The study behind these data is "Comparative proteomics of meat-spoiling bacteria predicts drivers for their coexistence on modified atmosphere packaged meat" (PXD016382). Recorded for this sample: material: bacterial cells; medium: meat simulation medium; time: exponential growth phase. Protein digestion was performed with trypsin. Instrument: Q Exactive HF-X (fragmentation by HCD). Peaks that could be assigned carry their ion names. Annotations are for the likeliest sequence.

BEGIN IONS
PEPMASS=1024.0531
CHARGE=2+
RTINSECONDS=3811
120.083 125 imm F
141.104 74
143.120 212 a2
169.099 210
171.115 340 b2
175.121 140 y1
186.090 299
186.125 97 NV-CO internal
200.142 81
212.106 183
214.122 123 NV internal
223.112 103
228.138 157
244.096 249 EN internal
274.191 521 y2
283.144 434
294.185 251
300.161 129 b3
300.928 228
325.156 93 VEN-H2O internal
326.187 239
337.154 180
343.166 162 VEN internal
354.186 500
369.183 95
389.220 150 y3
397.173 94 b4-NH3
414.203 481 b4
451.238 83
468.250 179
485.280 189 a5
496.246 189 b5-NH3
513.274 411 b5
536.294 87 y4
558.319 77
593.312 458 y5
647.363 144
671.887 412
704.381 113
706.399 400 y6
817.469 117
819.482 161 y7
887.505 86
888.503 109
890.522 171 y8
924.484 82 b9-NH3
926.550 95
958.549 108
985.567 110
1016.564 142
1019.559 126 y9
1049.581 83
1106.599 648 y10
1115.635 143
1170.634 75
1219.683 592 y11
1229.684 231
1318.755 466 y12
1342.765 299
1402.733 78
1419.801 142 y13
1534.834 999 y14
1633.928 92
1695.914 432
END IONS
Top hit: AVENVN[Deamidated]TVISEAILGFDVR (99%)
PTMs: deamidation on N6; Calculated mass: 2046.0633 Da; Precursor error: +13.8 ppm; Cleavages seen: 17 of 18; Protein match: Enolase (eno, A0A2R7ZY60); Taxon: Carnobacterium divergens; Order not shown by the fragments: A1-V2